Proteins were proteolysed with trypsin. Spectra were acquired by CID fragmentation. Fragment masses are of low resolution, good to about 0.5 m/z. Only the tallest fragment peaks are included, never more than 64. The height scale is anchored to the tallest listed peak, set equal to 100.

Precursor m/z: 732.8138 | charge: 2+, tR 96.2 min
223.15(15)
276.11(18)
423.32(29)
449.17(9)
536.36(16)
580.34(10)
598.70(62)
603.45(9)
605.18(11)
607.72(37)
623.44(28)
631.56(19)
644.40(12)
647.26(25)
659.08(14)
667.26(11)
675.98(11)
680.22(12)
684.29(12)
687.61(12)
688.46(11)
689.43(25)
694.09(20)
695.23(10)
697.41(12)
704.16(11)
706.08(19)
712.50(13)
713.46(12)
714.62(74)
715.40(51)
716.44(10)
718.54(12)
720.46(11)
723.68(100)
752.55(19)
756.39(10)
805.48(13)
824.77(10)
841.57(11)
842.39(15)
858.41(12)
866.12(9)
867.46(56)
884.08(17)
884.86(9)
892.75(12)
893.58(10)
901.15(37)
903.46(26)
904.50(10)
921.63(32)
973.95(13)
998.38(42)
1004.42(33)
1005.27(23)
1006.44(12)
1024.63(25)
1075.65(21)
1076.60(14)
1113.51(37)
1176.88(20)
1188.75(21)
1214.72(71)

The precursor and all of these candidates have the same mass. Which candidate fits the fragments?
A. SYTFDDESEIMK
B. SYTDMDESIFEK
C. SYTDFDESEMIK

SYTDMDESIFEK, listed as B. b and y ions with a match: 5 for A, 14 for B and 6 for C.

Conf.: very high, 99%
Fragment assignments: a2 (223.15), y2 (276.11), y3 (423.32), b4-H2O (449.17), y4 (536.36), b5-H2O (580.34), y10++ (607.72), y5 (623.44), y11++ (689.43), parent-H2O++ (723.68), y6 (752.55), b7 (842.39), y7 (867.46), y8 (998.38), y9 (1113.51), y10 (1214.72)